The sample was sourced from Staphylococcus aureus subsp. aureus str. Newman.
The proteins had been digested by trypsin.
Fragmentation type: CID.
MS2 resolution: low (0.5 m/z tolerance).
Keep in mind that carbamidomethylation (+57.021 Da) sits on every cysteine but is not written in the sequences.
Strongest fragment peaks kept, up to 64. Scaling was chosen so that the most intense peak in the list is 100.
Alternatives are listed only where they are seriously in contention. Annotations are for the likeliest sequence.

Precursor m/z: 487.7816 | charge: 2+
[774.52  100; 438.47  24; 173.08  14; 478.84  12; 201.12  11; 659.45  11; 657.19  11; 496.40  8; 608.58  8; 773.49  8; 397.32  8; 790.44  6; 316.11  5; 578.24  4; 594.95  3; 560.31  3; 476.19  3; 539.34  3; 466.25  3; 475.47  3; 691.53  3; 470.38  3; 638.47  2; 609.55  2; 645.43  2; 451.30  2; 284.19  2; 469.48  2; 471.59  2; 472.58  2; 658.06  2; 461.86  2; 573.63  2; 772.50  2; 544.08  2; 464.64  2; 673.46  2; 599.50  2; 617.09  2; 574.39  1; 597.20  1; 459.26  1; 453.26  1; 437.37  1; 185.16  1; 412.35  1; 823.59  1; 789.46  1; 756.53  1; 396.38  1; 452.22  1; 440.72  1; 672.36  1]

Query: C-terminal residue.
The residue is arginine (R).

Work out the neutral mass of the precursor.
973.549 Da, which is the difference m/z − 1.00728 multiplied by 2.

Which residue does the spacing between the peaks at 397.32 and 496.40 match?
Observed 99.08, residue mass 99.07, matched to valine (V).

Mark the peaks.
ion	m/z
y2	284.19
y3	397.32
y4	496.40
y5	659.45
y6	774.52
b2	201.12
b3	316.11
b5	578.24
b6	691.53
b7	790.44
b5-H2O	560.31
a2	173.08
a4	451.30
parent-H2O²⁺	478.84

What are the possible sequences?
TVDYVIVR(+10.01) (almost certain)

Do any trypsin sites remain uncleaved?
None present.

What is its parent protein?
GMP reductase (guaC, A6QGN9), residues 309 to 316.

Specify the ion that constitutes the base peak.
The signal at m/z 774.52 corresponds to y6, namely the last 6 residues (DYVIVR), charge 1+.